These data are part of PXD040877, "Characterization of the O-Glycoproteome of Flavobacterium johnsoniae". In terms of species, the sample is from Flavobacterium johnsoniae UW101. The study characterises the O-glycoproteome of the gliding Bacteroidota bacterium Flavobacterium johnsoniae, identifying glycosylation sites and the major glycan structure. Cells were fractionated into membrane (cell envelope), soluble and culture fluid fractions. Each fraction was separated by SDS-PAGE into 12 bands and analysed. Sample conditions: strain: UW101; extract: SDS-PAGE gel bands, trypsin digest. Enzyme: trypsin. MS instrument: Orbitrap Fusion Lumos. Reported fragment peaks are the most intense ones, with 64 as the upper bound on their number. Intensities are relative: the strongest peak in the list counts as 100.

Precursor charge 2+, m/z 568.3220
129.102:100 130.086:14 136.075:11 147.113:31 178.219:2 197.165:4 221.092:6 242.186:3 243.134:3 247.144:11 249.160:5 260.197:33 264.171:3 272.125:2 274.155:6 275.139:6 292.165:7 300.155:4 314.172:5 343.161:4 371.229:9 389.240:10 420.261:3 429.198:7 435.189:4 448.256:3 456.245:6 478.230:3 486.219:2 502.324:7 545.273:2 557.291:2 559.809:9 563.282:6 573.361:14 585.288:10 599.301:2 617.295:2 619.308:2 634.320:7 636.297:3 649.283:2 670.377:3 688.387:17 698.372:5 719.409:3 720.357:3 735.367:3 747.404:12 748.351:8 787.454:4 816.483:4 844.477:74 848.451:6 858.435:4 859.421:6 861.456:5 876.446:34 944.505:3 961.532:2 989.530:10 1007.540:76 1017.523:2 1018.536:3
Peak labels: 147.113 is y_1, 260.197 is y_2, 389.240 is y_3, 502.324 is y_4, 573.361 is y_5, 688.387 is y_6, 787.454 is y_7, 844.477 is y_8, 1007.540 is y_9, 292.165 is b_2, 448.256 is b_4, 563.282 is b_5, 634.320 is b_6, 747.404 is b_7, 876.446 is b_8, 989.530 is b_9, 129.102 is y_1-H2O, 130.086 is y_1-NH3, 242.186 is y_2-H2O, 371.229 is y_3-H2O, 670.377 is y_6-H2O, 274.155 is b_2-H2O, 275.139 is b_2-NH3, 545.273 is b_5-H2O, 617.295 is b_6-NH3, 858.435 is b_8-H2O, 859.421 is b_8-NH3, 264.171 is a_2, 420.261 is a_4, 719.409 is a_7, 848.451 is a_8, 961.532 is a_9, 559.809 is precursor-NH3(2+), 221.092 is internal-YG, 243.134 is internal-LE, 272.125 is internal-GVD, 300.155 is internal-DAL, 314.172 is internal-ALE, 343.161 is internal-GVDA, 429.198 is internal-DALE, 435.189 is internal-YGVD, 136.075 is imm Y
Hits:
- KYGVDALEIK	0.99
PTMs: none | Molecular formula: C52H86N12O16 | Calculated monoisotopic mass: 1134.6285 Da | Precursor error: +0.9 ppm | Explained intensity: 86% | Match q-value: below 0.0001 | Protein match: Uncharacterized protein (Fjoh_0609, A5FMC3) | Organism: Flavobacterium johnsoniae | Observed mass: 1134.629 Da | Order not fixed by the main ion series: none